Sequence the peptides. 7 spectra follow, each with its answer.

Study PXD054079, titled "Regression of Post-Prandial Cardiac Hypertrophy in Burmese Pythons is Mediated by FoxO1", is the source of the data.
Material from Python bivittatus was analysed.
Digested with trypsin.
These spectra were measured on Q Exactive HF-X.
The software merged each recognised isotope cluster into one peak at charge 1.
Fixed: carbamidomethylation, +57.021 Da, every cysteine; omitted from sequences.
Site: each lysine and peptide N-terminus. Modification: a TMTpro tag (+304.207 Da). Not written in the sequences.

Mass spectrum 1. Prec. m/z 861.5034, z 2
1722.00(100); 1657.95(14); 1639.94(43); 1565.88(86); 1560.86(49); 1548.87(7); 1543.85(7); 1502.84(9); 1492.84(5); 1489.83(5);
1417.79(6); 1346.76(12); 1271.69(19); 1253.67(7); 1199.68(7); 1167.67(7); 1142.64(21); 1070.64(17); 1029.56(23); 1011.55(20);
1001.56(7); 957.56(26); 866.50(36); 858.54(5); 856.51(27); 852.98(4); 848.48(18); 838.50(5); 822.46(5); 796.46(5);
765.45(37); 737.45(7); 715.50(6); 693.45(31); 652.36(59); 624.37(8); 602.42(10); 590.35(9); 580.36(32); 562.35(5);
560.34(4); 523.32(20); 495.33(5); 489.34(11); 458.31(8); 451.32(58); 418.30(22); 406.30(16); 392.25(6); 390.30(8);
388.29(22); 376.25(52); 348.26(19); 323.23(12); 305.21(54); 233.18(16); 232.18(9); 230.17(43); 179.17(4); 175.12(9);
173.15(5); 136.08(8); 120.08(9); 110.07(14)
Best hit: AFELTYLEK
Confidence: 0.99
PTMs: only the fixed ones
Chemical formula: C69[13C]14H130N12[15N]4O22
Matched intensity: 60%
From protein: FH1/FH2 domain-containing protein 3 isoform X1 (FHOD3, A0A9F5ITR7)
Residues: 428-436
Taxon: Python bivittatus
Marked peaks:
1722.00(100) prec; 1657.95(14) unknown; 1639.94(43) unknown; 1565.88(86) unknown; 1560.86(49) unknown; 1548.87(7) unknown; 1543.85(7) unknown; 1502.84(9) unknown; 1492.84(5) unknown; 1489.83(5) unknown;
1417.79(6) unknown; 1346.76(12) y8; 1271.69(19) b8; 1253.67(7) b8-H2O; 1199.68(7) y7; 1167.67(7) unknown; 1142.64(21) b7; 1070.64(17) y6; 1029.56(23) b6; 1011.55(20) b6-H2O;
1001.56(7) a6; 957.56(26) y5; 866.50(36) b5; 858.54(5) unknown; 856.51(27) y4; 852.98(4) unknown; 848.48(18) b5-H2O; 838.50(5) y4-H2O; 822.46(5) unknown; 796.46(5) unknown;
765.45(37) b4; 737.45(7) a4; 715.50(6) unknown; 693.45(31) y3; 652.36(59) b3; 624.37(8) a3; 602.42(10) unknown; 590.35(9) unknown; 580.36(32) y2; 562.35(5) y2-H2O;
560.34(4) unknown; 523.32(20) b2; 495.33(5) a2; 489.34(11) unknown; 458.31(8) unknown; 451.32(58) y1; 418.30(22) unknown; 406.30(16) unknown; 392.25(6) unknown; 390.30(8) unknown;
388.29(22) unknown; 376.25(52) b1; 348.26(19) a1; 323.23(12) unknown; 305.21(54) tag ion; 233.18(16) unknown; 232.18(9) unknown; 230.17(43) unknown; 179.17(4) unknown; 175.12(9) unknown;
173.15(5) unknown; 136.08(8) immonium Y; 120.08(9) immonium F; 110.07(14) unknown

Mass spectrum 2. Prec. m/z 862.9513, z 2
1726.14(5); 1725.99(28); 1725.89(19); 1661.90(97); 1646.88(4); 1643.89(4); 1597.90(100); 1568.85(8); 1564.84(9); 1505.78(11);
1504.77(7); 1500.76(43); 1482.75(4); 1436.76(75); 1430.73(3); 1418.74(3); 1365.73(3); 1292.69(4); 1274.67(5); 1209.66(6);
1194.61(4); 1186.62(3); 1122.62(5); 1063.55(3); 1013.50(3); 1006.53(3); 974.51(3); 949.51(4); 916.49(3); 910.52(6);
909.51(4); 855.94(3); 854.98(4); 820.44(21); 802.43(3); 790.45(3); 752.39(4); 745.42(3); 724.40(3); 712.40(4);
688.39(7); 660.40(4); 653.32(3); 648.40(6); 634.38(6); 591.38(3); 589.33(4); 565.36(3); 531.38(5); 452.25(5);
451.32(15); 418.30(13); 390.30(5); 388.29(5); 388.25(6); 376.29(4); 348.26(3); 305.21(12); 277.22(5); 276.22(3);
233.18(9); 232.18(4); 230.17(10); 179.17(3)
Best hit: M[Oxidation]SGGVGGFGGM[Oxidation]K
Confidence: 0.90
PTMs: oxidation on M1 and oxidation on M11
Chemical formula: C61[13C]14H123N15[15N]4O22S2
Matched intensity: 16%
From protein: Myelin expression factor 2 isoform X2 (MYEF2, A0A9F2R6I2)
Residues: 217-228
Taxon: Python bivittatus
Marked peaks:
1726.14(5) unknown; 1725.99(28) unknown; 1725.89(19) unknown; 1661.90(97) unknown; 1646.88(4) unknown; 1643.89(4) unknown; 1597.90(100) unknown; 1568.85(8) unknown; 1564.84(9) unknown; 1505.78(11) unknown;
1504.77(7) unknown; 1500.76(43) unknown; 1482.75(4) unknown; 1436.76(75) unknown; 1430.73(3) unknown; 1418.74(3) unknown; 1365.73(3) unknown; 1292.69(4) unknown; 1274.67(5) unknown; 1209.66(6) y11-CH4SO;
1194.61(4) unknown; 1186.62(3) y10; 1122.62(5) y10-CH4SO; 1063.55(3) b10-CH4SO; 1013.50(3) b8; 1006.53(3) b9-CH4SO; 974.51(3) unknown; 949.51(4) b8-CH4SO; 916.49(3) y6; 910.52(6) unknown;
909.51(4) y7-CH4SO; 855.94(3) unknown; 854.98(4) unknown; 820.44(21) unknown; 802.43(3) b7-CH4SO; 790.45(3) unknown; 752.39(4) b5; 745.42(3) b6-CH4SO; 724.40(3) a5; 712.40(4) y4;
688.39(7) b5-CH4SO; 660.40(4) unknown; 653.32(3) b4; 648.40(6) y4-CH4SO; 634.38(6) unknown; 591.38(3) y3-CH4SO; 589.33(4) b4-CH4SO; 565.36(3) unknown; 531.38(5) unknown; 452.25(5) b1;
451.32(15) y1; 418.30(13) unknown; 390.30(5) unknown; 388.29(5) unknown; 388.25(6) unknown; 376.29(4) unknown; 348.26(3) unknown; 305.21(12) tag ion; 277.22(5) unknown; 276.22(3) unknown;
233.18(9) unknown; 232.18(4) unknown; 230.17(10) unknown; 179.17(3) unknown

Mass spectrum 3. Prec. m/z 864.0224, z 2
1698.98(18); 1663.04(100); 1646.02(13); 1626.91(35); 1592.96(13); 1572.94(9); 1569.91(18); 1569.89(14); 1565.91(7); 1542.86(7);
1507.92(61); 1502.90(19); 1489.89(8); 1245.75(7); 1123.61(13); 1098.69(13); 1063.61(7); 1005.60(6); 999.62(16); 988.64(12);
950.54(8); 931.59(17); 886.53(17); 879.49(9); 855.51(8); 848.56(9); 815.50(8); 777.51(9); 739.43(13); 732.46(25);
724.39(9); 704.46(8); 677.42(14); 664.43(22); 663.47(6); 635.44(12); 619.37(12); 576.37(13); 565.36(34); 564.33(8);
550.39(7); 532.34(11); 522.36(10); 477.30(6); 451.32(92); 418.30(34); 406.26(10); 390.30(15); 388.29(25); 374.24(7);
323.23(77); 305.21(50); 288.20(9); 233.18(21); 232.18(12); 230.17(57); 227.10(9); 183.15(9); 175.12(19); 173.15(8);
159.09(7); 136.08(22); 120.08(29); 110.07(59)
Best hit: LNSLM[Oxidation]ALVNK
Confidence: 0.99
PTMs: oxidation on M5
Chemical formula: C64[13C]14H137N15[15N]4O21S
Matched intensity: 34%
From protein: 26S proteasome non-ATPase regulatory subunit 12 (PSMD12, A0A9F2WCP9)
Residues: 432-441
Taxon: Python bivittatus
Marked peaks:
1698.98(18) unknown; 1663.04(100) unknown; 1646.02(13) unknown; 1626.91(35) unknown; 1592.96(13) unknown; 1572.94(9) unknown; 1569.91(18) unknown; 1569.89(14) unknown; 1565.91(7) unknown; 1542.86(7) unknown;
1507.92(61) unknown; 1502.90(19) unknown; 1489.89(8) unknown; 1245.75(7) y9-CH4SO; 1123.61(13) unknown; 1098.69(13) b8-CH4SO; 1063.61(7) b7; 1005.60(6) unknown; 999.62(16) b7-CH4SO; 988.64(12) unknown;
950.54(8) b6; 931.59(17) y6-CH4SO; 886.53(17) b6-CH4SO; 879.49(9) b5; 855.51(8) prec-NH3^2; 848.56(9) y5; 815.50(8) b5-CH4SO; 777.51(9) y4; 739.43(13) unknown; 732.46(25) b4;
724.39(9) unknown; 704.46(8) a4; 677.42(14) unknown; 664.43(22) y3; 663.47(6) unknown; 635.44(12) unknown; 619.37(12) b3; 576.37(13) unknown; 565.36(34) y2; 564.33(8) unknown;
550.39(7) unknown; 532.34(11) b2; 522.36(10) unknown; 477.30(6) unknown; 451.32(92) y1; 418.30(34) b1; 406.26(10) unknown; 390.30(15) a1; 388.29(25) unknown; 374.24(7) unknown;
323.23(77) unknown; 305.21(50) tag ion; 288.20(9) unknown; 233.18(21) unknown; 232.18(12) unknown; 230.17(57) unknown; 227.10(9) unknown; 183.15(9) unknown; 175.12(19) unknown; 173.15(8) unknown;
159.09(7) unknown; 136.08(22) unknown; 120.08(29) unknown; 110.07(59) unknown

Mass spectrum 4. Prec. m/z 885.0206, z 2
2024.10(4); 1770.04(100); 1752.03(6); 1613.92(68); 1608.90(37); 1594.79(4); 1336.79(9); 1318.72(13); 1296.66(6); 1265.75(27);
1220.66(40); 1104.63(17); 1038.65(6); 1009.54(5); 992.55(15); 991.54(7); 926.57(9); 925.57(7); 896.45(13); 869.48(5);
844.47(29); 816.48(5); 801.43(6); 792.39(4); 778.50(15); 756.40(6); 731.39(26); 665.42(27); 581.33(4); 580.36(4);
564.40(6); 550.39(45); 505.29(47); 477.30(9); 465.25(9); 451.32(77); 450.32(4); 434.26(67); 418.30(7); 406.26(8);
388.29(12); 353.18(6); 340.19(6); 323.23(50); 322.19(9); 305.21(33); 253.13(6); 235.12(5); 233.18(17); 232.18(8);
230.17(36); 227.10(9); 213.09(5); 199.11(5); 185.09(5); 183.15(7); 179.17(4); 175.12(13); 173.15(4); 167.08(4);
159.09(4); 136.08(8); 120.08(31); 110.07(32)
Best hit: EAPEIFLDVK
Confidence: 0.99
PTMs: only the fixed ones
Chemical formula: C70[13C]14H135N13[15N]4O23
Matched intensity: 42%
From protein: Titin (TTN, A0A9F5I8Y1)
Residues: 12978-12987
Taxon: Python bivittatus
Marked peaks:
2024.10(4) unknown; 1770.04(100) unknown; 1752.03(6) unknown; 1613.92(68) unknown; 1608.90(37) unknown; 1594.79(4) unknown; 1336.79(9) unknown; 1318.72(13) b9; 1296.66(6) unknown; 1265.75(27) unknown;
1220.66(40) unknown; 1104.63(17) b7; 1038.65(6) y6; 1009.54(5) unknown; 992.55(15) unknown; 991.54(7) b6; 926.57(9) unknown; 925.57(7) y5; 896.45(13) unknown; 869.48(5) unknown;
844.47(29) b5; 816.48(5) a5; 801.43(6) unknown; 792.39(4) unknown; 778.50(15) y4; 756.40(6) unknown; 731.39(26) b4; 665.42(27) y3; 581.33(4) unknown; 580.36(4) unknown;
564.40(6) unknown; 550.39(45) y2; 505.29(47) b2; 477.30(9) a2; 465.25(9) unknown; 451.32(77) y1; 450.32(4) unknown; 434.26(67) b1; 418.30(7) unknown; 406.26(8) a1;
388.29(12) unknown; 353.18(6) unknown; 340.19(6) PEI internal; 323.23(50) unknown; 322.19(9) unknown; 305.21(33) tag ion; 253.13(6) unknown; 235.12(5) unknown; 233.18(17) unknown; 232.18(8) unknown;
230.17(36) unknown; 227.10(9) unknown; 213.09(5) unknown; 199.11(5) unknown; 185.09(5) unknown; 183.15(7) unknown; 179.17(4) unknown; 175.12(13) unknown; 173.15(4) unknown; 167.08(4) unknown;
159.09(4) unknown; 136.08(8) unknown; 120.08(31) immonium F; 110.07(32) unknown

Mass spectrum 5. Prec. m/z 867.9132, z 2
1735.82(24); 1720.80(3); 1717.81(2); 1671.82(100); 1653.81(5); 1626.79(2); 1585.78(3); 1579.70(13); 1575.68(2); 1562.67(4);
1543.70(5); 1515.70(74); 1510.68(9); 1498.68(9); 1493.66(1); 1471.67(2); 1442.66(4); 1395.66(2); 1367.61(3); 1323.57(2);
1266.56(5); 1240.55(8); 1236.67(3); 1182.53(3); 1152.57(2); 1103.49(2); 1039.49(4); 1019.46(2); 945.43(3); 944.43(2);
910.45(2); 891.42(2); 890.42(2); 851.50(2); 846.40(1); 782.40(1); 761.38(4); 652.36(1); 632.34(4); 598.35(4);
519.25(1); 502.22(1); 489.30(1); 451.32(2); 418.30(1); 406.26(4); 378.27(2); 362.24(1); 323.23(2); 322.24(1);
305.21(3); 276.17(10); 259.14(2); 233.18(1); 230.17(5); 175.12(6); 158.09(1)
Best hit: TM[Oxidation]YEEEINETR
Confidence: 0.90
PTMs: oxidation on M2
Chemical formula: C66[13C]7H116N16[15N]2O28S
Matched intensity: 17%
From protein: Lamin-B1 (LMNB1, A0A9F5IP76)
Residues: 212-222
Taxon: Python bivittatus
Marked peaks:
1735.82(24) unknown; 1720.80(3) unknown; 1717.81(2) unknown; 1671.82(100) unknown; 1653.81(5) unknown; 1626.79(2) unknown; 1585.78(3) unknown; 1579.70(13) unknown; 1575.68(2) unknown; 1562.67(4) unknown;
1543.70(5) unknown; 1515.70(74) unknown; 1510.68(9) unknown; 1498.68(9) unknown; 1493.66(1) unknown; 1471.67(2) unknown; 1442.66(4) unknown; 1395.66(2) b9-CH4SO; 1367.61(3) unknown; 1323.57(2) unknown;
1266.56(5) unknown; 1240.55(8) unknown; 1236.67(3) unknown; 1182.53(3) y9; 1152.57(2) b7-CH4SO; 1103.49(2) b6; 1039.49(4) b6-CH4SO; 1019.46(2) y8; 945.43(3) unknown; 944.43(2) unknown;
910.45(2) b5-CH4SO; 891.42(2) unknown; 890.42(2) y7; 851.50(2) unknown; 846.40(1) unknown; 782.40(1) unknown; 761.38(4) y6; 652.36(1) b3-CH4SO; 632.34(4) y5; 598.35(4) unknown;
519.25(1) y4; 502.22(1) y4-NH3; 489.30(1) b2-CH4SO; 451.32(2) unknown; 418.30(1) unknown; 406.26(4) b1; 378.27(2) a1; 362.24(1) unknown; 323.23(2) unknown; 322.24(1) unknown;
305.21(3) tag ion; 276.17(10) y2; 259.14(2) y2-NH3; 233.18(1) unknown; 230.17(5) unknown; 175.12(6) y1; 158.09(1) y1-NH3

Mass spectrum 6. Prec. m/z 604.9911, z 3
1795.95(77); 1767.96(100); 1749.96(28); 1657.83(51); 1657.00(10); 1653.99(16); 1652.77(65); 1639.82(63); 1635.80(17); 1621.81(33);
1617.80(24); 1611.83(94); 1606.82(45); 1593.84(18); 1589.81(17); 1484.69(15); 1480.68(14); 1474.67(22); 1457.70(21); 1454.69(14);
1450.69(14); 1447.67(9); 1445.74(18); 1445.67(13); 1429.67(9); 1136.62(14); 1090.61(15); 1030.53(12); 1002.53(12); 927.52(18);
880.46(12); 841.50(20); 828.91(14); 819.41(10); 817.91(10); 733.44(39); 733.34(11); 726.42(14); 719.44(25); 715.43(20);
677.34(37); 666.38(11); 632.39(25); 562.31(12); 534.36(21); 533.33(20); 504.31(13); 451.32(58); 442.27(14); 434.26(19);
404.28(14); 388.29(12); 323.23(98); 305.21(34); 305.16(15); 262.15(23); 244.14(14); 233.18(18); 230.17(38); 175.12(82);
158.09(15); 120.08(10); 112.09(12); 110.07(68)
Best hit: VEVTHCGQM[Oxidation]K
Confidence: 0.99
PTMs: oxidation on M9
Chemical formula: C64[13C]14H131N17[15N]4O23S2
Matched intensity: 21%
Marked peaks:
1795.95(77) unknown; 1767.96(100) unknown; 1749.96(28) unknown; 1657.83(51) unknown; 1657.00(10) unknown; 1653.99(16) unknown; 1652.77(65) unknown; 1639.82(63) unknown; 1635.80(17) unknown; 1621.81(33) unknown;
1617.80(24) unknown; 1611.83(94) unknown; 1606.82(45) unknown; 1593.84(18) unknown; 1589.81(17) unknown; 1484.69(15) unknown; 1480.68(14) unknown; 1474.67(22) unknown; 1457.70(21) unknown; 1454.69(14) unknown;
1450.69(14) unknown; 1447.67(9) unknown; 1445.74(18) unknown; 1445.67(13) unknown; 1429.67(9) unknown; 1136.62(14) unknown; 1090.61(15) unknown; 1030.53(12) b6; 1002.53(12) a6; 927.52(18) unknown;
880.46(12) unknown; 841.50(20) unknown; 828.91(14) unknown; 819.41(10) unknown; 817.91(10) unknown; 733.44(39) b4; 733.34(11) unknown; 726.42(14) y3; 719.44(25) y4-CH4SO; 715.43(20) b4-H2O;
677.34(37) unknown; 666.38(11) unknown; 632.39(25) b3; 562.31(12) unknown; 534.36(21) y2-CH4SO; 533.33(20) b2; 504.31(13) unknown; 451.32(58) y1; 442.27(14) unknown; 434.26(19) unknown;
404.28(14) b1; 388.29(12) unknown; 323.23(98) unknown; 305.21(34) tag ion; 305.16(15) unknown; 262.15(23) unknown; 244.14(14) unknown; 233.18(18) unknown; 230.17(38) unknown; 175.12(82) unknown;
158.09(15) unknown; 120.08(10) unknown; 112.09(12) unknown; 110.07(68) immonium H

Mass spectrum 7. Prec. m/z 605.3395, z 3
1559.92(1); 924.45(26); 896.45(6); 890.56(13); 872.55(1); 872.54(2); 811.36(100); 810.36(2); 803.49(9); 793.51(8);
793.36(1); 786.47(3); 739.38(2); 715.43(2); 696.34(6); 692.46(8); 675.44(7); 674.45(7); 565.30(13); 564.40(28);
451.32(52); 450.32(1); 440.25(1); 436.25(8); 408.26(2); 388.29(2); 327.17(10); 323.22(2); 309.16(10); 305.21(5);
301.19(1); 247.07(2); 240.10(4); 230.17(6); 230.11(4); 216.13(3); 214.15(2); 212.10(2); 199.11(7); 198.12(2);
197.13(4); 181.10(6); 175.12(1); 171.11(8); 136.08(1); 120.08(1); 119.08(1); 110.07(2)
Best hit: MEMDIPTQIK
Confidence: 0.99
PTMs: only the fixed ones
Chemical formula: C67[13C]14H138N14[15N]4O23S2
Matched intensity: 86%
From protein: Titin (TTN, A0A9F5I8Y1)
Residues: 786-795
Taxon: Python bivittatus
Marked peaks:
1559.92(1) unknown; 924.45(26) b5; 896.45(6) a5; 890.56(13) y5; 872.55(1) y5-H2O; 872.54(2) unknown; 811.36(100) b4; 810.36(2) unknown; 803.49(9) unknown; 793.51(8) y4;
793.36(1) b4-H2O; 786.47(3) unknown; 739.38(2) unknown; 715.43(2) unknown; 696.34(6) b3; 692.46(8) y3; 675.44(7) y3-NH3; 674.45(7) y3-H2O; 565.30(13) b2; 564.40(28) y2;
451.32(52) y1; 450.32(1) unknown; 440.25(1) IPTQ internal; 436.25(8) b1; 408.26(2) a1; 388.29(2) unknown; 327.17(10) PTQ internal; 323.22(2) unknown; 309.16(10) PTQ-H2O internal; 305.21(5) tag ion;
301.19(1) unknown; 247.07(2) MD internal; 240.10(4) unknown; 230.17(6) unknown; 230.11(4) TQ internal; 216.13(3) unknown; 214.15(2) unknown; 212.10(2) TQ-H2O internal; 199.11(7) PT internal; 198.12(2) unknown;
197.13(4) unknown; 181.10(6) PT-H2O internal; 175.12(1) unknown; 171.11(8) PT-CO internal; 136.08(1) unknown; 120.08(1) unknown; 119.08(1) unknown; 110.07(2) unknown